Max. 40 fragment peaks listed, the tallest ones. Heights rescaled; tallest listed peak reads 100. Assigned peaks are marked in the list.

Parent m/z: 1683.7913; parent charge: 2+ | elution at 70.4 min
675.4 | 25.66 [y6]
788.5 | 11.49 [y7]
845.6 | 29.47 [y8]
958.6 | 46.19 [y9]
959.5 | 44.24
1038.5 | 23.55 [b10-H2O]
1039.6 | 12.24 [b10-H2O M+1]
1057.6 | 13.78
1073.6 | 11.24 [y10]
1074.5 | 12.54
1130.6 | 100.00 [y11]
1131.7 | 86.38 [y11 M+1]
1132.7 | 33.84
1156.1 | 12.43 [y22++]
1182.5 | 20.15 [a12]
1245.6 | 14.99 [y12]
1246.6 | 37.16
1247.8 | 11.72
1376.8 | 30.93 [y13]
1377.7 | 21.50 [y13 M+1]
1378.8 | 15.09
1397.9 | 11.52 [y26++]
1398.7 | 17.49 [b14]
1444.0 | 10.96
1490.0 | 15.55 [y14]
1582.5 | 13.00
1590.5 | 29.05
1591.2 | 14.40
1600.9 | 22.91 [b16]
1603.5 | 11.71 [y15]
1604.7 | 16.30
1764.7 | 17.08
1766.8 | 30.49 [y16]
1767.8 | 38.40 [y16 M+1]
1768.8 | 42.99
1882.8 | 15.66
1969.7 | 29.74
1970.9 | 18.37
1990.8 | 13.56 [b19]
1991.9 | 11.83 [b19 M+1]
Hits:
1. MGPTVSPIC[Carbamidomethyl]LPGTSSDYNLMDGDLGLISGWGR (0.90)
Mods: carbamidomethylation on C9
Formula: C145H228N38O48S3
Mass error: -1.5 ppm
Matched intensity: 62%
Backbone bonds with an ion: 14 of 31
Protein: Complement C1s subcomponent (C1S, P09871)
Residues: 541-572
Species: Homo sapiens
Measured neutral mass: 3365.568 Da
Order not shown by the fragments: M1-S6, P7-L10, P11-S14, S15-D16, I27-R32

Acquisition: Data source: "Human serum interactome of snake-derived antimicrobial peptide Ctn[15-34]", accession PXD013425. The sample under study is from Homo sapiens. Digestion was done with trypsin. MS/MS on LTQ Orbitrap Velos, fragmentation by CID. Fragment masses are of low resolution, good to about 0.5 m/z.